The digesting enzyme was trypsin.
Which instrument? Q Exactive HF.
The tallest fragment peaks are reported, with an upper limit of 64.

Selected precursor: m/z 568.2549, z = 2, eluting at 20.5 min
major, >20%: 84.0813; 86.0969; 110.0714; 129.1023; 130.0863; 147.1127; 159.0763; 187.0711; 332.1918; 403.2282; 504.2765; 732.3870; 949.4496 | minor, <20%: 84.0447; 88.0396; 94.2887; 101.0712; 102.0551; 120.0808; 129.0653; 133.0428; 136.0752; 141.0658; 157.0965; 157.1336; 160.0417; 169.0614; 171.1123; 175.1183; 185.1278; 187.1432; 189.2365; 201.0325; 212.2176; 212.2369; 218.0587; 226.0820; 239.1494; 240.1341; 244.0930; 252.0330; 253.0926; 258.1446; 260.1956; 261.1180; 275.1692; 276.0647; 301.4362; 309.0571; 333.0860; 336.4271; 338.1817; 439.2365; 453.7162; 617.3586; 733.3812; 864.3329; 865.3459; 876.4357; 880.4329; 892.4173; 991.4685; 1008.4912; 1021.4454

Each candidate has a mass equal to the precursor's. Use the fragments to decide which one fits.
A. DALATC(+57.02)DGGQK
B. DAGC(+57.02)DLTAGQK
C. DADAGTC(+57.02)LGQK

The answer is B, DAGC(+57.02)DLTAGQK.

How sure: 99%
Peak labels: y1 +K 147.1127 | y2 +Q 275.1692 | y3 +G 332.1918 | y4 +A 403.2282 | y5 +T 504.2765 | y6 +L 617.3586 | y7 +D 732.3870 | y8 +C(+57.02) 892.4173 | y9 +G 949.4496 | b2 +DA 187.0711 | b3 +G 244.0930 | y1-H2O 129.1023 | y1-NH3 130.0863 | y2-NH3 258.1446 | b2-H2O 169.0614 | b3-H2O 226.0820 | a1 88.0396 | a2 159.0763 | int(AG) 129.0653 | int(GC(+57.02)) 218.0587 | int(C(+57.02)D) 276.0647 | int(GC(+57.02)D) 333.0860 | immonium Q-NH3 84.0447 | immonium K-NH3 84.0813 | immonium L/I 86.0969 | immonium Q 101.0712 | immonium C(cam) 133.0428